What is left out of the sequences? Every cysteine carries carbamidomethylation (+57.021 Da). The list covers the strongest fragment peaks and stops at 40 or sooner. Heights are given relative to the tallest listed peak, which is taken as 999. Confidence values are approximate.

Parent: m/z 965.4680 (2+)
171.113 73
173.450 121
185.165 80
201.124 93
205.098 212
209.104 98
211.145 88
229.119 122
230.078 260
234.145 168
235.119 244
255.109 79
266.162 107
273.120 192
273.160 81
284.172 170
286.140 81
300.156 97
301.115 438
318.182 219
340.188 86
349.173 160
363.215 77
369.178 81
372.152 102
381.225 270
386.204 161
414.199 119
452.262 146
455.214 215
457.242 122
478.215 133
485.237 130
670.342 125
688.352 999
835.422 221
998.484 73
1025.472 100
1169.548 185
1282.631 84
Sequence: DGGAIAYLGNYFPLEDSK
Confidence: confident, 99%
PTMs: none | Elemental formula: C88H128N20O29 | Mass error: +3.0 ppm | Bonds covered: 12 of 17 | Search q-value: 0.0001
Explained peaks: y2 (234.145), y3 (349.173), y4 (478.215), y6 (688.352), y7 (835.422), y8 (998.484), y10 (1169.548), y11 (1282.631), b3 (230.078), b4 (301.115), b5 (414.199), b6 (485.237), y6-H2O (670.342), a4 (273.120), a5 (386.204), a6 (457.242), internal LG (171.113), internal PL (211.145), internal PLE (340.188), internal PLED (455.214)

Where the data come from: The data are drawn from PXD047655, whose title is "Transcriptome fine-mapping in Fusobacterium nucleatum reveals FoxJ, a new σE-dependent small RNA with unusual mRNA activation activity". Species sampled: Fusobacterium nucleatum subsp. nucleatum ATCC 23726. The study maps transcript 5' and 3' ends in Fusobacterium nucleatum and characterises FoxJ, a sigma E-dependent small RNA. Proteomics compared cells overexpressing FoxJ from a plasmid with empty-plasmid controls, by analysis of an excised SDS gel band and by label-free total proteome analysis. Sample details: strain: ATCC 23726; material: cells; genome: NZ_CP028109.1. The protease here was trypsin. MS instrument: Orbitrap Fusion | fragmentation: HCD.